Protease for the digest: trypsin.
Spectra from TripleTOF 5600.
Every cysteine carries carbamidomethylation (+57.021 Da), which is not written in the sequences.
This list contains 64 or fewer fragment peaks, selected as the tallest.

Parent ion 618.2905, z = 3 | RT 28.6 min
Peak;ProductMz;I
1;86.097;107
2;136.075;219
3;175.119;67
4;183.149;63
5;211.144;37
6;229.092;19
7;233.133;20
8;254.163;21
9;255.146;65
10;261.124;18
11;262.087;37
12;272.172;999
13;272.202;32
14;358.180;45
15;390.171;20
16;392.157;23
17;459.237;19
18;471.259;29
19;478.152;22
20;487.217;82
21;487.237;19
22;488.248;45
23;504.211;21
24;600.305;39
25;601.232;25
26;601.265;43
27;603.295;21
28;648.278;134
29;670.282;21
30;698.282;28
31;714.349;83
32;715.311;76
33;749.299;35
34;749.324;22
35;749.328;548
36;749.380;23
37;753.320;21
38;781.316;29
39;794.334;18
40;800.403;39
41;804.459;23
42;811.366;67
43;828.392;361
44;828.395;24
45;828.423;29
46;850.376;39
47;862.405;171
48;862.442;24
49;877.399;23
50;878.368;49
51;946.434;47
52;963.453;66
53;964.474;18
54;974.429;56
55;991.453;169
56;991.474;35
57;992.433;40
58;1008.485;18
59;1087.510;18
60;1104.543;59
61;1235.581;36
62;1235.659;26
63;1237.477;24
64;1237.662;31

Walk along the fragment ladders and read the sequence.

Precursor neutral mass is 1851.850 Da (m/z 618.2905, charge state 3+).

y ions, from the C-terminus, starting at water plus a proton (19.018):
y1 175.119: +156.101 = R
y2 272.172: +97.053 = P
y4 488.248: +216.076 = a gap that fits D + T, or E + S (order open)
y5 648.278: +160.030 = C(+57.02)
y6 749.324: +101.046 = T
y7 862.405: +113.081 = L/I
Remaining mass between the last y ion and MH+: 990.45 = a gap, not read here

b series, N-terminal residue first, counted from a proton (1.007):
b2 211.144: +210.137 = a gap that fits L/I + P (order open)
b4 471.259: +260.115 = a gap that fits L/I + M(+15.99), or P + Y (order open)
b5 600.305: +129.046 = E
b6 714.349: +114.044 = N
b7 828.392: +114.043 = N
b8 991.453: +163.061 = Y
b9 1104.543: +113.090 = L/I

Combined: {210.137}{260.115}ENNYLTC{216.076}PR. These steps give only the mass of each gap. L is written for L/I.

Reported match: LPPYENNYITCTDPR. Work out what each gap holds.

Gap 210.137 -> LP (210.137)
Gap 260.115 -> PY (260.116)
Gap 216.076 -> TD (216.075)
Total: 1851.846 Da calculated, 1851.850 Da from the precursor.

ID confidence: secure, 98%
Peaks accounted for: L/I immonium (86.097), Y immonium (136.075), y(1) (175.119), a(2) (183.149), b(2) (211.144), internal NN (229.092), internal PY-CO (233.133), y(2)-H2O (254.163), y(2)-NH3 (255.146), internal PY (261.124), internal TC (262.087), y(2) (272.172), internal PPY (358.180), internal PYE (390.171), internal NNY (392.157), b(4) (471.259), internal PPYE (487.217), y(4) (488.248), internal PYEN (504.211), b(5) (600.305), internal PPYEN (601.265), y(5) (648.278), b(6) (714.349), internal PPYENN (715.311), y(6) (749.324), internal PYENNY (781.316), a(7) (800.403), b(7)-NH3 (811.366), b(7) (828.392), y(7) (862.405), a(8) (963.453), b(8)-NH3 (974.429), b(8) (991.453), b(9)-NH3 (1087.510), b(9) (1104.543)